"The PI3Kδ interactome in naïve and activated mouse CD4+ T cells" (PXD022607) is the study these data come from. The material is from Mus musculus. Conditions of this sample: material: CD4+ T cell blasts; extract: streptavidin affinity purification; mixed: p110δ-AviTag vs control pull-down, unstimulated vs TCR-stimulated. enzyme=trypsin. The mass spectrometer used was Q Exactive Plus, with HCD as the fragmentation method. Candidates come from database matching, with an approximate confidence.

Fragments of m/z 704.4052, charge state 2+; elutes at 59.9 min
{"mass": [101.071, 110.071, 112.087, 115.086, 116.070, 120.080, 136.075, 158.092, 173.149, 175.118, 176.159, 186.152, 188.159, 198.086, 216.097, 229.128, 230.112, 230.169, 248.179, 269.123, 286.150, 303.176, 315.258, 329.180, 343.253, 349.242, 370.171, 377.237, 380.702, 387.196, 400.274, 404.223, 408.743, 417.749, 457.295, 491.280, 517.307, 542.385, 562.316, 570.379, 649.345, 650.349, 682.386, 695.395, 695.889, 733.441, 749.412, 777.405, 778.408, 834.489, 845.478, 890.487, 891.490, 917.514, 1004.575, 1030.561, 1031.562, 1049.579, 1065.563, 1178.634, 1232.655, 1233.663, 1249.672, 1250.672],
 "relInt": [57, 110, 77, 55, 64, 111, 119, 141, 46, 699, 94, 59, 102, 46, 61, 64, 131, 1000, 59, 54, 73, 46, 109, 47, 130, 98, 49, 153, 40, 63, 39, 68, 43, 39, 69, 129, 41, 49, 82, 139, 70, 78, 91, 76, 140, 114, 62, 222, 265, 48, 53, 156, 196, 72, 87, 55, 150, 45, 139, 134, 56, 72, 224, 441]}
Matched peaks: whole tag 230.169, y(1) 175.118, b(8)-H2O 1031.562, y(1)-NH3 158.092, precursor-NH3²⁺ 695.889, b(4) 570.379, y(10) 1065.563, b(1) 343.253, Y immonium 136.075, b(5) 733.441, a(1) 315.258, R-NH3 immonium 112.087, b(3) 457.295, y(2)-NH3 229.128, Q immonium 101.071, a(4) 542.385, b(6) 834.489, internal-QSL 329.180, b(8) 1049.579, b(2) 400.274
Candidates: {"[TMT6plex]-LGGLYTQSLAR": 0.95}
PTMs: a TMT 6/10/11-plex tag on the N-terminus; Chemical formula: C60[13C]4H107N16[15N]O18; Monoisotopic mass: 1406.8085 Da; Error: -8.9 ppm; Cleavages seen: 8 of 10; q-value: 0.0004; Organism: Mus musculus; Neutral mass: 1406.796 Da
Probably co-isolated: [TMT6plex]-FNASQLITQR (2+, m/z 703.90): y(2) 303.176, y(3) 404.223, b(2) 491.280, y(4) 517.307, b(3) 562.316, b(4) 649.345, b(5) 777.405, y(7) 845.478, b(6) 890.487, y(9) 1030.561